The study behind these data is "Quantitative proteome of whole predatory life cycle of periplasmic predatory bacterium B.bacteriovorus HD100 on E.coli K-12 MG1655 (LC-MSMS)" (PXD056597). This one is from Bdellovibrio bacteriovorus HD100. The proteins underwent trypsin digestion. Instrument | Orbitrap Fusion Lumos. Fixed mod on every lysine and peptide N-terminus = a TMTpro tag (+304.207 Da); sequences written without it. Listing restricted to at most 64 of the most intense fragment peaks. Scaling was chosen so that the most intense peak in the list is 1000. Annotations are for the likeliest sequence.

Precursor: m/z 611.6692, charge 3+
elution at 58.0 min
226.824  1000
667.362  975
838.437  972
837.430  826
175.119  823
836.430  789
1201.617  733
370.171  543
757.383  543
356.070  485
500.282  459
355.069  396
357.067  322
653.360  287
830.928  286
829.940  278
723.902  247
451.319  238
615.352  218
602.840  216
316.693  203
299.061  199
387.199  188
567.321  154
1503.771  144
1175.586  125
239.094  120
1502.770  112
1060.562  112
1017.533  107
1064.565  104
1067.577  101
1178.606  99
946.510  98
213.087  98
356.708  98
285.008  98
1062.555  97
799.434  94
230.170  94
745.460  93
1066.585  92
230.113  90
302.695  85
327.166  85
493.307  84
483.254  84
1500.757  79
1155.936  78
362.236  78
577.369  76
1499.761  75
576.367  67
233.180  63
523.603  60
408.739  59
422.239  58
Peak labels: 175.119 (y1+), 213.087 (int. PD), 316.693 (b3++), 356.708 (b4-NH3++), 362.236 (b1+), 370.171 (y3-NH3+), 387.199 (y3+), 408.739 (b5++), 483.254 (y4-NH3+), 500.282 (y4+), 567.321 (b8++), 602.840 (b9++), 615.352 (b3-NH3+), 667.362 (b10++), 723.902 (b11++), 757.383 (y7+), 799.434 (b5-NH3+), 829.940 (b13++), 946.510 (b6-NH3+), 1017.533 (y9+), 1201.617 (y11+)
Peptide: GNRPSFIGAELPDR
How sure: 0.99
Elemental formula: C74[13C]7H130N22[15N]2O24
Mass error: -0.4 ppm
Matched intensity: 44%
Cleavages seen: 9 of 13
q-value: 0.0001
Protein match: D-aminoacyl-tRNA deacylase (dtd, Q6MMK8)
Location: 88-101
Measured neutral mass: 1831.986 Da
Order not fixed by the main ion series: N2-R3, P4-S5, F6-I7, P12-D13